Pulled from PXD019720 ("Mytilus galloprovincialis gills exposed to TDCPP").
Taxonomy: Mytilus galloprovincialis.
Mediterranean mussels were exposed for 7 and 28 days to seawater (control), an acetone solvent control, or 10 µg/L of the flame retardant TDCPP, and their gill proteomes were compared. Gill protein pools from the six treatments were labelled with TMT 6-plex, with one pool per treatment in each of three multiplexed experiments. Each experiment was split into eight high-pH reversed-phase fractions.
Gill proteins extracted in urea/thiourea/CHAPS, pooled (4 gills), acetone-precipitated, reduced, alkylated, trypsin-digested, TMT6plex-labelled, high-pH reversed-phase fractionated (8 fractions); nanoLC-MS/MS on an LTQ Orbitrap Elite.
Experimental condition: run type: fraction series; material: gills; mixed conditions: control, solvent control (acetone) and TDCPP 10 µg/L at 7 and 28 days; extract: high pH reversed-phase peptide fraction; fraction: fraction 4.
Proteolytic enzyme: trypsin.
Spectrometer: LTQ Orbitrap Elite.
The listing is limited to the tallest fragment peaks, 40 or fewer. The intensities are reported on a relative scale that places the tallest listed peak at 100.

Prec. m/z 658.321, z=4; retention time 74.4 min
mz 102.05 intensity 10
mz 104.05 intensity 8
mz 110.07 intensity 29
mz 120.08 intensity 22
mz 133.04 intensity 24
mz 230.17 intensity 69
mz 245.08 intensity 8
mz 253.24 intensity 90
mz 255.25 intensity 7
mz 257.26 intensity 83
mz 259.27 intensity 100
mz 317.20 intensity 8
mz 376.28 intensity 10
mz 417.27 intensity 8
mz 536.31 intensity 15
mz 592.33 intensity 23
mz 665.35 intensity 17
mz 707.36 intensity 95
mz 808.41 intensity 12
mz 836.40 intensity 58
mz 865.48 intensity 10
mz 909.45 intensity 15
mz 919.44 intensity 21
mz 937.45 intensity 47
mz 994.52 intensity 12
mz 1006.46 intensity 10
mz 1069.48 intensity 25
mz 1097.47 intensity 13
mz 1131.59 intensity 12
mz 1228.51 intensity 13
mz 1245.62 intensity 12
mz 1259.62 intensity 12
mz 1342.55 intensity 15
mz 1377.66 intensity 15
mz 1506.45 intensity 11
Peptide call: [+229.1629]-SQFDETC[+57.0215]MNHEK[+229.1629]EC[+57.0215]K[+229.1629]
Conf.: 0.99
Other candidates: none
Intensity explained: 60%; Bonds covered: 11 of 14; Order taken from the database: Q2-F3, H10-K12
Peak labels: 102.05 is imm E, 104.05 is imm M, 110.07 is imm H, 120.08 is imm F, 133.04 is imm C(cam), 230.17 is tag ion, 245.08 is internal DE, 317.20 is b1, 376.28 is y1, 417.27 is a2, 536.31 is y2, 592.33 is b3, 665.35 is y3, 707.36 is b4, 808.41 is a5, 836.40 is b5, 909.45 is a6, 919.44 is b6-H2O, 937.45 is b6, 1069.48 is a7, 1097.47 is b7, 1228.51 is b8, 1342.55 is b9